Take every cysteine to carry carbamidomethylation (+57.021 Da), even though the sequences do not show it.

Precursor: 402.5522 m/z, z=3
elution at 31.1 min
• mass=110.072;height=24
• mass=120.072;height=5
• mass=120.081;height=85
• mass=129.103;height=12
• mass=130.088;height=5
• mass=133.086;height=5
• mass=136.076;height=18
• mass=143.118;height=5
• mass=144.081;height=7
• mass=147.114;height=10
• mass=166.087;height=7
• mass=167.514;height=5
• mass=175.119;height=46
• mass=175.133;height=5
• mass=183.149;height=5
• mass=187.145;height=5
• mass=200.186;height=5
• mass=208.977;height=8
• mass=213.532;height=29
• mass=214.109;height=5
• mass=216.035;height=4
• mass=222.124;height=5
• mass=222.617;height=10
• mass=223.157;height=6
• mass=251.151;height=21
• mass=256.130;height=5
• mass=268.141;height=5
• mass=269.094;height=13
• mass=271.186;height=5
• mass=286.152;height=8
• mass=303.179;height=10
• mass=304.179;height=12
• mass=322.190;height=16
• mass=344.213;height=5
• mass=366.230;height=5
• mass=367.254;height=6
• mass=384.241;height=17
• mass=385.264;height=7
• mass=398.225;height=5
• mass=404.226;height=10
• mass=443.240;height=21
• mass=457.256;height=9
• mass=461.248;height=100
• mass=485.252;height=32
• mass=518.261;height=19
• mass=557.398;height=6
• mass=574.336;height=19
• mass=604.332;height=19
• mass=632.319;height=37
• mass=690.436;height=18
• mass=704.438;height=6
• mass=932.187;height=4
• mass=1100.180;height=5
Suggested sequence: HLAYFIGTQR (99%)
PTMs: none
Molecular formula: C56H84N16O14
Calculated monoisotopic mass: 1204.6353 Da
Error: -0.4 ppm
Intensity explained: 64%
Bond coverage: 8 of 9
Source protein: Acta1 protein (dpp4, B5DDZ4)
Taxon: Danio rerio
Precursor neutral mass: 1204.635 Da
Ions assigned:
110.072	imm H
120.081	imm F
136.076	imm Y
175.119	y1
222.124	y4-H2O²⁺
222.617	y4-NH3²⁺
223.157	a2
251.151	b2
286.152	y2-NH3
303.179	y2
304.179	b3-H2O
322.190	b3
404.226	y3
443.240	y4-H2O
457.256	a4
461.248	y4
485.252	b4
574.336	y5
632.319	b5

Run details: This one is from Danio rerio. Experimental condition: material: gastrointestinal tract. Digestion of the proteins employed trypsin. Acquisition details: instrument Q Exactive HF, fragmentation HCD.